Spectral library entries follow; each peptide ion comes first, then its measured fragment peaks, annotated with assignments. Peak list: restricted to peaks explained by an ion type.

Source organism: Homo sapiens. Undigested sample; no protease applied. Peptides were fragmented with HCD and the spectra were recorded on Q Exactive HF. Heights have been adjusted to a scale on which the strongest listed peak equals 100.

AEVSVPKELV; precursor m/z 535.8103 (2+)
84.081;14 (immonium K-NH3)
86.097;21 (immonium L/I)
102.055;12 (immonium E)
118.087;18 (y1)
159.113;5 (int(VS-CO))
173.092;56 (a2)
187.108;10 (int(VS))
201.087;100 (b2)
226.155;35 (int(PK))
300.156;10 (b3)
337.187;4 (int(PKE-H2O))
355.198;19 (int(PKE))
369.177;20 (b4-H2O)
387.188;6 (b4)
468.282;23 (int(PKEL))
488.308;4 (y4)
567.351;7 (y5-H2O)
585.361;66 (y5)
684.431;5 (y6)
771.462;8 (y7)
840.446;3 (b8)
870.532;5 (y8)
Confidence in the match: 99%

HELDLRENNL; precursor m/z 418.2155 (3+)
87.056;19 (immonium N)
88.040;14 (immonium D)
102.056;6 (immonium E)
110.072;100 (immonium H)
132.102;26 (y1)
239.114;24 (a2)
249.099;12 (b2-H2O)
267.109;59 (b2)
362.183;11 (b3-H2O)
380.193;12 (b3)
382.706;9 (b6 2+)
399.236;6 (int(LRE))
447.228;7 (b7 2+)
495.219;30 (b4)
504.250;26 (b8 2+)
513.277;6 (int(LREN))
552.758;19 (b9-NH3 2+)
561.271;16 (b9 2+)
627.318;8 (y5-H2O)
628.306;8 (y5-NH3)
741.394;6 (y6-NH3)
855.433;8 (y7-H2O)
Confidence in the match: 99%